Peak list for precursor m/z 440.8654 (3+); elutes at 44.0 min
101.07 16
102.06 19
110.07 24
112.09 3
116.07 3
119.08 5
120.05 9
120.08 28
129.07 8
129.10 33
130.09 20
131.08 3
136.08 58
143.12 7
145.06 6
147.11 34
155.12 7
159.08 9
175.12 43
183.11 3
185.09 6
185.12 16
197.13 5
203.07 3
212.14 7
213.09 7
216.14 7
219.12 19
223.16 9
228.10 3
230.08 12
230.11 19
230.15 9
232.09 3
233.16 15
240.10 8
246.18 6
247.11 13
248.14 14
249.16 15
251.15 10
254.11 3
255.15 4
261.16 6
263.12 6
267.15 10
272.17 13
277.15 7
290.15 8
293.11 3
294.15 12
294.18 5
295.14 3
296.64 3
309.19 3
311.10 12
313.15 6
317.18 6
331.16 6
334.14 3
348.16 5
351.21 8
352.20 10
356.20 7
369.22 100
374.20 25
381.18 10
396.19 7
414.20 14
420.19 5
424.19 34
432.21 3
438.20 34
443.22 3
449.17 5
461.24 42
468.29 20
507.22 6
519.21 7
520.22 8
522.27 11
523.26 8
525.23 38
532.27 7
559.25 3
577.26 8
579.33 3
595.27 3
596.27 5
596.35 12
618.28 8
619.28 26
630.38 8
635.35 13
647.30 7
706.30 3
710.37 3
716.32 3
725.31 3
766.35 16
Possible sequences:
* LYM(ox)VSDASGSM(ox)K (almost certain)
PTMs: oxidation on M3 and oxidation on M11 | Molecular formula: C54H89N13O21S2 | Theoretical neutral mass: 1319.5737 Da | Precursor error: +0.5 ppm | Matched intensity: 36% | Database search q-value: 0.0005 | Protein: Scinderin (Scin, Q60604) | Location: 251-262 | Taxon: Mus musculus | Residues the ladder does not order: L1-Y2, S5-D6
Ion assignments: y1-H2O at 129.10 | y1-NH3 at 130.09 | immonium Y at 136.08 | y1 at 147.11 | y2-CH4SO at 230.15 | SGS internal at 232.09 | a2 at 249.16 | y5-H2O²⁺ at 254.11 | y5²⁺ at 263.12 | b2 at 277.15 | y2 at 294.15 | y3-CH4SO at 317.18 | M(ox)VS internal at 334.14 | y4-CH4SO at 374.20 | y3 at 381.18 | y4-H2O at 420.19 | b3 at 424.19 | y4 at 438.20 | M(ox)VSD internal at 449.17 | y5-CH4SO at 461.24 | y5-H2O at 507.22 | b4 at 523.26 | y5 at 525.23 | y6-CH4SO at 532.27 | y6 at 596.27 | y7-CH4SO at 647.30 | b6 at 725.31
Apparently also in the isolation window: TQTTYEQVPPR (3+, m/z 440.56): y1 at 175.12 | b2 at 230.11 | y2 at 272.17 | b3 at 331.16 | y3 at 369.22 | b4 at 432.21 | y4 at 468.29 | b5 at 595.27 | y5 at 596.35

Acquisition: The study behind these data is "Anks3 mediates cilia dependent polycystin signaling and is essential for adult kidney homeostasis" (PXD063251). Organism of origin: Mus musculus. The sample: strain: Pkd1 flox/flox; Pax8rtTA; TetOCre; material: primary kidney cell culture; extract: anti-Anks3 immunoprecipitate, 75 kDa gel band. Enzyme used for proteolysis: trypsin. Spectrometer: Q Exactive Plus.